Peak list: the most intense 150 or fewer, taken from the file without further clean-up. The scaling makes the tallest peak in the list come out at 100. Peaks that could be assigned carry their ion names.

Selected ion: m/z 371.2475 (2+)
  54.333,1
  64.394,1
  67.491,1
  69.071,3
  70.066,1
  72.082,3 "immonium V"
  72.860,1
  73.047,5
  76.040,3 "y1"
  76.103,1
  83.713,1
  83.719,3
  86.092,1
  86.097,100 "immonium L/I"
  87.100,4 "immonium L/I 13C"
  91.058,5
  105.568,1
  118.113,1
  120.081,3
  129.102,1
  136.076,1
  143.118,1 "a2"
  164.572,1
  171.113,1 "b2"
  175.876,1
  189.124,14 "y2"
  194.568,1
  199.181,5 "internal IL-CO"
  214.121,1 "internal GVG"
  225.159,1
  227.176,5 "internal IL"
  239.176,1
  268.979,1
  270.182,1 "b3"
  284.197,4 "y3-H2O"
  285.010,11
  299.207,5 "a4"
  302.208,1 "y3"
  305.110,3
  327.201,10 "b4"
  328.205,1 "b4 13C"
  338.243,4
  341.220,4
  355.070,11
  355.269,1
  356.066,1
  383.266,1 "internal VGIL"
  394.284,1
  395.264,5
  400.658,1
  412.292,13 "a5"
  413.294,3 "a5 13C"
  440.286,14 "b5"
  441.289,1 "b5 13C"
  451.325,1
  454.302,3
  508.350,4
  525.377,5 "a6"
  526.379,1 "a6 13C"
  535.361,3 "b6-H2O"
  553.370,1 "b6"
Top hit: LGVGILIG
Confidence: 85%
Other contenders: LGVGIILG, probability 10%
Modifications: none; Calculated mass: 740.4796 Da; Precursor mass error: +1.1 ppm; Matched intensity: 71%; Backbone bonds with an ion: 6 of 7; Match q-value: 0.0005; Precursor neutral mass: 740.480 Da

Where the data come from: Derived from Psylliodes chrysocephalus. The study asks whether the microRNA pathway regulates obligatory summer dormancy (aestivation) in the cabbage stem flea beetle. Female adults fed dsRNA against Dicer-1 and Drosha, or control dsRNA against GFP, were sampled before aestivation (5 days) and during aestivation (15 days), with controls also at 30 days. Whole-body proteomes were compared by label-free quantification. Conditions of this sample: material: whole body, adult females (pool of 4). Cleavage enzyme: trypsin. Fragment spectra were generated by HCD and measured on Q Exactive.